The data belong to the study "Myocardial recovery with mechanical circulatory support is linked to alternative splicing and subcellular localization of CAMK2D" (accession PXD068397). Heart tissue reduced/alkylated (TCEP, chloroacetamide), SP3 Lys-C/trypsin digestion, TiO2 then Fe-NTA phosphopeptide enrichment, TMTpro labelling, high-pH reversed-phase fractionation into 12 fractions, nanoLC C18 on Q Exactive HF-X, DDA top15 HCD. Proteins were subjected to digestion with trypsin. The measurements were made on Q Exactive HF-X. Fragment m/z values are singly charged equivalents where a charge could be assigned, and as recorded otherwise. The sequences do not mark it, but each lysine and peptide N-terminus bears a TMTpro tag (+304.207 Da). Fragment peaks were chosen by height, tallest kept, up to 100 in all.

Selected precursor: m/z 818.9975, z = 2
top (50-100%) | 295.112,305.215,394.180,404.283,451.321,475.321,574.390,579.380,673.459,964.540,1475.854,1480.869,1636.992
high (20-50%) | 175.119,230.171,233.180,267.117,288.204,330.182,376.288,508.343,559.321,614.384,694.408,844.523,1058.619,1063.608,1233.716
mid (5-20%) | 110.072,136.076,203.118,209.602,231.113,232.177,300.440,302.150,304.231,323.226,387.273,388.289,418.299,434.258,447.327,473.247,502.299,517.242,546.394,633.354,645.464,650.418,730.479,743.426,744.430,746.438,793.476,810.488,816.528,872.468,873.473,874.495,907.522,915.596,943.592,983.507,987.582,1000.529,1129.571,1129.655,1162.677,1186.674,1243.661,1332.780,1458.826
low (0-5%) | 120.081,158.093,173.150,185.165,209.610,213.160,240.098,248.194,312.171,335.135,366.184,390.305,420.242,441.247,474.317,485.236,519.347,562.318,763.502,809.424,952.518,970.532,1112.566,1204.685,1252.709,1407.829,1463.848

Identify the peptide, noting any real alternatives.
1) VAVVGNVDAGK (99%)

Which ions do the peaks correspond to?
305.215 whole tag | 376.288 a1 | 404.283 b1 | 447.327 a2 | 451.321 y1 | 475.321 b2 | 508.343 y2 | 546.394 a3 | 574.390 b3 | 579.380 y3 | 645.464 a4 | 673.459 b4 | 694.408 y4 | 730.479 b5 | 793.476 y5 | 810.488 precursor-NH3 2+ | 816.528 a6 | 844.523 b6 | 907.522 y6 | 915.596 a7 | 943.592 b7 | 964.540 y7 | 1058.619 b8 | 1063.608 y8 | 1129.655 b9 | 1162.677 y9 | 1186.674 b10 | 1233.716 y10 | 1636.992 precursor

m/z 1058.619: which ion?
Identity of m/z 1058.619: b8 - the first 8 residues (VAVVGNVD), charge 1+.